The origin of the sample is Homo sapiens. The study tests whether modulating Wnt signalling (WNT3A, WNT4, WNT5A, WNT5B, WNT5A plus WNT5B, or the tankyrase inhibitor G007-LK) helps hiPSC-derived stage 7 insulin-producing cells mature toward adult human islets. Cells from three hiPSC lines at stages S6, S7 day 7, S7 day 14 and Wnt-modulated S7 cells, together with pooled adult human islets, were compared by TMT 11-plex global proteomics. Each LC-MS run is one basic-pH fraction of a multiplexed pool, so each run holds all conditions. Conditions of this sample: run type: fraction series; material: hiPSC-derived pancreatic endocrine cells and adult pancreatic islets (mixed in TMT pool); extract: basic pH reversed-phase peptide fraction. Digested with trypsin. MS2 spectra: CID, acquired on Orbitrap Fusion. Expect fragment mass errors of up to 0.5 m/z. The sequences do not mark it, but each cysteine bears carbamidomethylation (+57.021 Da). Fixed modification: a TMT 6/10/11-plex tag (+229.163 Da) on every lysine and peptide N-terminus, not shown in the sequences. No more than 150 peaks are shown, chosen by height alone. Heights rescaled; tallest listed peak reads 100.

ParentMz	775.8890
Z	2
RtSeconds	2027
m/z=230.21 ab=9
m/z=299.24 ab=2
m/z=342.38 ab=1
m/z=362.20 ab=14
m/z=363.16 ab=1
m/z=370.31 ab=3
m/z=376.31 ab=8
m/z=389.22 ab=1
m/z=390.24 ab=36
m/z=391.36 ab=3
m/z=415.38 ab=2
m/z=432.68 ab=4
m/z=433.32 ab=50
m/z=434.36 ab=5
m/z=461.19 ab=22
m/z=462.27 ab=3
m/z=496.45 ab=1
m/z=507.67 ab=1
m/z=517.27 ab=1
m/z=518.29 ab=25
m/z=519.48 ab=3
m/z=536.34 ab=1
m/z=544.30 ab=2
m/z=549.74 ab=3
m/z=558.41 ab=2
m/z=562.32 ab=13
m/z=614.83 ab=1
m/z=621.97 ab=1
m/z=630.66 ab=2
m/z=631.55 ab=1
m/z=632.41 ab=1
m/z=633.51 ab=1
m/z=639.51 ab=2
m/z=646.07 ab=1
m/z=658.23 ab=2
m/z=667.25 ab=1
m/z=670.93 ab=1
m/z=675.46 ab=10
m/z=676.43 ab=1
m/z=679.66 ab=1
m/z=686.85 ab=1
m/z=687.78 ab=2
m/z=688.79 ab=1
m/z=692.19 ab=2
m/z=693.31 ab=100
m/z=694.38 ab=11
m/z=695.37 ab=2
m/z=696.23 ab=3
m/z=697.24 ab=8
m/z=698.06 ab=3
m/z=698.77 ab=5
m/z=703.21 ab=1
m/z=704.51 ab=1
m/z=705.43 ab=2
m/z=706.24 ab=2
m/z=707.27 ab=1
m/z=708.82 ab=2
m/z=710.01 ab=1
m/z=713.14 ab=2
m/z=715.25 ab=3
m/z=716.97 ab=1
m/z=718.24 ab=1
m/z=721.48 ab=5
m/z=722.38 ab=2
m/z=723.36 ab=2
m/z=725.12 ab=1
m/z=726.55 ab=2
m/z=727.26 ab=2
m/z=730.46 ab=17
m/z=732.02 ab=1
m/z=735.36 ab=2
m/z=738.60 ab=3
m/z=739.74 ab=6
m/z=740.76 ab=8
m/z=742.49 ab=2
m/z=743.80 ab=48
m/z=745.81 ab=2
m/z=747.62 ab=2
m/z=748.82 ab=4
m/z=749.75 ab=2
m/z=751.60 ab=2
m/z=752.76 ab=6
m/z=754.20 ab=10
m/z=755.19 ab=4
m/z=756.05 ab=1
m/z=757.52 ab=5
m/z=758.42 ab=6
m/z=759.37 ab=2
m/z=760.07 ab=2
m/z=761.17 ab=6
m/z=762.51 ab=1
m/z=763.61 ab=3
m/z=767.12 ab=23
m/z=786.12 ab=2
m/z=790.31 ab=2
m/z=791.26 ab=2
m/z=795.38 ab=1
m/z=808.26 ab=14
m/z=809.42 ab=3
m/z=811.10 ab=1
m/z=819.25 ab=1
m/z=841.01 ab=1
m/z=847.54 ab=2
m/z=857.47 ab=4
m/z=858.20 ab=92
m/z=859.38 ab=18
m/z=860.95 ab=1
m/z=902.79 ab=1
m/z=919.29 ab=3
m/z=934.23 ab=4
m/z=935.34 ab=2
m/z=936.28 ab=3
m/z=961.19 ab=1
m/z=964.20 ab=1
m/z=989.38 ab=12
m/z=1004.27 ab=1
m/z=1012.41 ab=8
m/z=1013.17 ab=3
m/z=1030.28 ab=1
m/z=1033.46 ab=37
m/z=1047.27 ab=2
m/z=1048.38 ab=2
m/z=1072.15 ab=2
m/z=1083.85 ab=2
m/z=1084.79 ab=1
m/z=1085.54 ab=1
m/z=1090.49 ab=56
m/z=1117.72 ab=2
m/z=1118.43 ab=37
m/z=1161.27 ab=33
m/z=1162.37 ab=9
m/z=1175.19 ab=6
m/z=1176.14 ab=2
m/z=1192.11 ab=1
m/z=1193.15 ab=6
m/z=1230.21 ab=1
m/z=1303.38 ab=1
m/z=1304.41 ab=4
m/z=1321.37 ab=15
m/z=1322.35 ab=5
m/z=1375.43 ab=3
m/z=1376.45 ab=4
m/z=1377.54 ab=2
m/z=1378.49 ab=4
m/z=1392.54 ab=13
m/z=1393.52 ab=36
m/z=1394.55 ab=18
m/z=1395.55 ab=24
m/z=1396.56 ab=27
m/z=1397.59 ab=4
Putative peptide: CAGPQDMEGK
Reliability: 0.99
Other candidates: none in contention
PTMs: only the fixed ones
Chemical formula: C58[13C]8H109N15[15N]2O21S2
Theoretical neutral mass: 1549.7634 Da
Matched intensity: 52%
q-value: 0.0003
Neutral mass: 1549.763 Da
Stretches of unproven order: P4-Q5
Interpreted peaks:
362.20 a1
376.31 y1
390.24 b1
391.36 b1 isotope
433.32 y2
434.36 y2 isotope
461.19 b2
462.27 b2 isotope
518.29 b3
519.48 b3 isotope
544.30 y3-H2O
562.32 y3
693.31 y4
694.38 y4 isotope
767.12 precursor-H2O++
808.26 y5
809.42 y5 isotope
858.20 b6
859.38 b6 isotope
989.38 b7
1033.46 y7
1090.49 y8
1118.43 b8